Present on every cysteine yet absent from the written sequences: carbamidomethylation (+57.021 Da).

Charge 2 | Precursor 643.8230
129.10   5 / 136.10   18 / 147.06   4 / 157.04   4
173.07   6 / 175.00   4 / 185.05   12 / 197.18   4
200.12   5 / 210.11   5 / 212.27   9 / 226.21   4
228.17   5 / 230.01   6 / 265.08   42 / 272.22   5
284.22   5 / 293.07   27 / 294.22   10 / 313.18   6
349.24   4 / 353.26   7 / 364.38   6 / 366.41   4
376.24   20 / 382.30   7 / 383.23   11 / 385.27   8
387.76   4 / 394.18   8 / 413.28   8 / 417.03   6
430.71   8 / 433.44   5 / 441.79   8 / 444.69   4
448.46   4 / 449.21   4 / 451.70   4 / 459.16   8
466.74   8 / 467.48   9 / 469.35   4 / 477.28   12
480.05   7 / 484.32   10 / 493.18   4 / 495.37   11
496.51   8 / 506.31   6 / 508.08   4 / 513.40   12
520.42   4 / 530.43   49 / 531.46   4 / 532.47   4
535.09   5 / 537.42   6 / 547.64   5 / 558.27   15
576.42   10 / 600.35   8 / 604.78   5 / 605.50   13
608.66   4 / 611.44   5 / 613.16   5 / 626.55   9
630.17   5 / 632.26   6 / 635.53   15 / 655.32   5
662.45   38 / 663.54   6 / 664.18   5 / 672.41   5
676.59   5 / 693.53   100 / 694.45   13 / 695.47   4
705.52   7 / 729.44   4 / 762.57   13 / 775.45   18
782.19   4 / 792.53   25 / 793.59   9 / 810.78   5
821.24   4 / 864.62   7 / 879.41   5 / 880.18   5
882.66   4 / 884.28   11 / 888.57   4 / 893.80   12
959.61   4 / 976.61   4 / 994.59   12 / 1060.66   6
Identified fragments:
530.43 y5
693.53 y6 +Y
792.53 y7 +V
893.80 y8 +T
994.59 y9 +T
293.07 b2 +YE
394.18 b3 +T
495.37 b4 +T
513.40 y5-NH3
775.45 y7-NH3
976.61 y9-H2O
376.24 b3-H2O
477.28 b4-H2O
576.42 b5-H2O
265.08 a2
366.41 a3
531.46 y5 isotope
694.45 y6 isotope
793.59 y7 isotope
Candidate: YETTVYGGQLR
Certainty: firm, 99%
Other contenders: -
Monoisotopic mass: 1285.6303 Da
Error: +0.9 ppm
Matched intensity: 42%
Cleavages seen: 5 of 10
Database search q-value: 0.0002
Protein: Outer membrane protein assembly factor BamA (bamA, A0A2N9ASX0)
Measured neutral mass: 1285.631 Da

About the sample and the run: The specimen is from Methylorubrum extorquens PA1. Sample details: strain: PA1; material: bacterial cells. The digest was prepared with trypsin. Instrument: Orbitrap Fusion, HCD. Low-resolution MS/MS; allow 0.5 m/z on fragment masses.